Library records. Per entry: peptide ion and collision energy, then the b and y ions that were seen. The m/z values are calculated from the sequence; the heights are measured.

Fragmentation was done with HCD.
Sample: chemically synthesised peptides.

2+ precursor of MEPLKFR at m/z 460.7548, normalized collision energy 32
789.462[0.050] [y6]
660.419[1.000] [y5]
563.366[0.239] [y4]
450.282[0.360] [y3]
330.713[0.853] [y5++]
322.187[0.148] [y2]
282.187[0.031] [y4++]
261.090[0.175] [b2]
175.119[0.430] [y1]

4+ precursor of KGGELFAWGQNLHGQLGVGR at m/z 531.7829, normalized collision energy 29
889.457[0.042] [b8]
823.453[0.126] [y8]
746.892[0.214] [y14++]
711.373[0.521] [y13++]
703.377[0.548] [b7]
686.394[0.185] [y7]
666.010[0.051] [y19+++]
632.340[0.327] [b6]
618.334[1.000] [y12++]
589.823[0.114] [y11++]
525.794[0.156] [y10++]
498.264[0.033] [y14+++]
485.272[0.295] [b5]
474.585[0.120] [y13+++]
468.772[0.043] [y9++]
412.230[0.071] [y8++]
388.230[0.089] [y4]
316.674[0.025] [b6++]
243.140[0.031] [b5++]
232.140[0.045] [y2]
175.119[0.187] [y1]

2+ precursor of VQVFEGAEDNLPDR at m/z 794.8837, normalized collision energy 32
1361.633[0.422] [y12]
1262.565[0.542] [y11]
1202.569[0.007] [b11]
1115.496[0.341] [y10]
986.454[0.552] [y9]
975.442[0.016] [b9]
929.432[0.097] [y8]
860.415[0.004] [b8]
858.395[0.126] [y7]
731.372[0.011] [b7]
729.353[0.109] [y6]
681.320[0.004] [y12++]
631.786[0.010] [y11++]
614.326[0.238] [y5]
603.314[0.016] [b5]
500.283[0.059] [y4]
474.271[0.019] [b4]
387.199[0.248] [y3]
327.203[0.267] [b3]
290.146[0.008] [y2]
228.134[1.000] [b2]
175.119[0.148] [y1]

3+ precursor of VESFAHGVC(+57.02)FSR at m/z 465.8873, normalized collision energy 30
1080.504[0.017] [y9]
933.436[0.169] [y8]
862.399[0.353] [y7]
725.340[1.000] [y6]
668.318[0.145] [y5]
648.793[0.462] [y11++]
611.271[0.018] [b11++]
584.272[0.787] [y10++]
569.250[0.215] [y4]
540.756[0.143] [y9++]
467.222[0.317] [y8++]
431.703[0.772] [y7++]
409.219[0.070] [y3]
316.150[0.005] [b3]
262.151[0.034] [y2]
229.118[0.230] [b2]
175.119[0.063] [y1]

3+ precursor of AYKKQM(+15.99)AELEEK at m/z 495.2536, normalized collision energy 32
1121.551[0.059] [y9]
1079.555[0.015] [b9]
993.456[0.064] [y8]
966.471[0.024] [b8]
865.397[0.051] [y7]
837.429[0.011] [b7]
766.392[0.019] [b6]
718.362[0.141] [y6]
706.858[0.279] [y11++]
669.324[0.050] [b11++]
647.325[0.138] [y5]
625.326[1.000] [y10++]
619.356[0.018] [b5]
604.803[0.131] [b10++]
561.279[0.307] [y9++]
540.281[0.079] [b9++]
518.282[0.197] [y4]
491.298[0.019] [b4]
483.739[0.093] [b8++]
433.202[0.014] [y7++]
419.218[0.014] [b7++]
383.699[0.018] [b6++]
310.182[0.025] [b5++]
276.155[0.405] [y2]
235.108[0.147] [b2]
147.113[0.340] [y1]

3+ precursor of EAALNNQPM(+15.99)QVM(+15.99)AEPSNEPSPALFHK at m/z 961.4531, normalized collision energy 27
1670.784[0.045] [y15]
1559.683[0.052] [b14]
1523.749[0.047] [y14]
1452.712[0.036] [y13]
1430.640[0.020] [b13]
1359.603[0.022] [b12]
1323.669[0.652] [y12]
1306.118[0.046] [y23++]
1249.576[0.260] [y22++]
1226.616[0.047] [y11]
1212.568[0.053] [b11]
1192.554[0.177] [y21++]
1139.584[0.058] [y10]
1135.533[0.050] [y20++]
1113.499[0.033] [b10]
1071.503[1.000] [y19++]
1025.542[0.065] [y9]
1022.977[0.016] [y18++]
985.441[0.044] [b9]
949.459[0.035] [y17++]
896.499[0.561] [y8]
885.430[0.059] [y16++]
838.405[0.012] [b8]
835.896[0.122] [y15++]
799.446[0.038] [y7]
762.378[0.059] [y14++]
741.353[0.217] [b7]
726.859[0.054] [y13++]
712.414[0.156] [y6]
662.338[0.833] [y12++]
613.812[0.015] [y11++]
613.294[0.068] [b6]
570.296[0.021] [y10++]
544.324[0.032] [y4]
499.251[0.063] [b5]
448.753[0.120] [y8++]
431.240[0.072] [y3]
385.208[0.094] [b4]
284.172[0.092] [y2]
272.124[0.388] [b3]
201.087[0.151] [b2]

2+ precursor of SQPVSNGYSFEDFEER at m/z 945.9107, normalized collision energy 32
1675.724[0.474] [y14]
1578.671[0.109] [y13]
1479.602[1.000] [y12]
1392.570[0.296] [y11]
1278.527[0.529] [y10]
1221.506[0.218] [y9]
1058.443[0.750] [y8]
971.411[0.306] [y7]
838.365[0.368] [y14++]
824.342[0.312] [y6]
695.299[0.232] [y5]
580.273[0.562] [y4]
313.151[0.142] [b3]
304.162[0.261] [y2]
216.098[0.735] [b2]
175.119[0.391] [y1]

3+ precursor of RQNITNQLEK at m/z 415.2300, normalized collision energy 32
855.443[0.019] [b7]
732.389[0.265] [y6]
727.385[0.020] [b6]
631.341[0.255] [y5]
613.342[0.043] [b5]
544.291[0.014] [y9++]
517.298[0.067] [y4]
512.294[0.228] [b4]
399.210[1.000] [b3]
389.239[0.124] [y3]
364.196[0.011] [b6++]
307.174[0.097] [b5++]
285.167[0.171] [b2]
276.155[0.075] [y2]
200.109[0.016] [b3++]
147.113[0.188] [y1]

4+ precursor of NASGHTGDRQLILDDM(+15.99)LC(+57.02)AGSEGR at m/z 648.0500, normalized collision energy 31
1363.708[0.013] [b13]
1250.624[0.037] [b12]
927.444[0.147] [b17++]
870.902[0.738] [b16++]
849.388[0.123] [y8]
802.038[0.020] [y22+++]
797.384[0.900] [b15++]
739.871[0.173] [b14++]
736.304[0.680] [y7]
682.357[0.149] [b13++]
625.815[0.261] [b12++]
617.301[0.034] [y16+++]
580.937[0.044] [b16+++]
576.274[1.000] [y6]
569.273[0.164] [b11++]
568.247[0.031] [b6]
531.925[0.083] [b15+++]
512.731[0.028] [b10++]
505.237[0.804] [y5]
467.200[0.040] [b5]
448.215[0.113] [y4]
425.198[0.036] [y8++]
368.656[0.124] [y7++]
361.183[0.045] [y3]
330.141[0.015] [b4]
288.640[0.014] [y6++]
273.119[0.011] [b3]
232.140[0.102] [y2]
186.087[0.084] [b2]
175.119[0.034] [y1]

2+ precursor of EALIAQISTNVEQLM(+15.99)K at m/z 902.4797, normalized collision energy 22
1657.847[0.035] [b15]
1510.811[0.048] [b14]
1490.788[0.055] [y13]
1397.727[0.061] [b13]
1377.704[0.492] [y12]
1306.667[0.350] [y11]
1269.668[0.075] [b12]
1178.609[0.413] [y10]
1140.626[0.125] [b11]
1065.525[1.000] [y9]
1041.557[0.033] [b10]
978.492[0.232] [y8]
927.515[0.025] [b9]
877.445[0.161] [y7]
837.958[0.007] [y15++]
826.467[0.083] [b8]
802.440[0.109] [y14++]
763.402[0.096] [y6]
745.898[0.179] [y13++]
739.435[0.499] [b7]
689.356[0.081] [y12++]
664.333[0.228] [y5]
653.837[0.039] [y11++]
626.351[0.387] [b6]
589.808[0.004] [y10++]
535.291[0.202] [y4]
498.292[0.234] [b5]
427.255[0.322] [b4]
407.232[0.209] [y3]
314.171[0.432] [b3]
294.148[0.185] [y2]
201.087[0.075] [b2]
147.113[0.084] [y1]

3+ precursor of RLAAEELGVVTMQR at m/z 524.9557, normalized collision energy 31
939.526[0.291] [b9]
903.508[0.033] [y8]
840.457[0.849] [b8]
790.424[0.479] [y7]
783.436[0.181] [b7]
733.403[0.139] [y6]
670.352[0.754] [b6]
652.337[0.030] [y12++]
634.334[1.000] [y5]
541.309[0.203] [b5]
535.266[0.756] [y4]
470.267[0.034] [b9++]
434.218[0.218] [y3]
420.732[0.082] [b8++]
412.267[0.037] [b4]
392.222[0.039] [b7++]
317.671[0.068] [y5++]
303.178[0.068] [y2]
268.136[0.030] [y4++]
175.119[0.127] [y1]

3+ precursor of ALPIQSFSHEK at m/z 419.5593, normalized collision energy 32
975.489[0.397] [y8]
862.405[0.871] [y7]
734.347[1.000] [y6]
647.315[0.292] [y5]
536.775[0.334] [y9++]
500.246[0.596] [y4]
488.248[0.109] [y8++]
431.706[0.096] [y7++]
413.214[0.448] [y3]
367.677[0.039] [y6++]
324.161[0.034] [y5++]
282.181[0.011] [b3]
276.155[0.216] [y2]
250.627[0.063] [y4++]
207.111[0.086] [y3++]
185.128[0.663] [b2]
147.113[0.168] [y1]

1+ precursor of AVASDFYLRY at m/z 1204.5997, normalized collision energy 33
1034.494[0.016] [y8]
1023.526[0.181] [b9]
963.457[0.014] [y7]
876.425[0.035] [y6]
867.425[0.038] [b8]
761.398[1.000] [y5]
754.341[0.098] [b7]
614.330[0.051] [y4]
591.277[0.097] [b6]
451.266[0.050] [y3]
444.209[0.079] [b5]
338.182[0.040] [y2]
242.150[0.043] [b3]
171.113[0.041] [b2]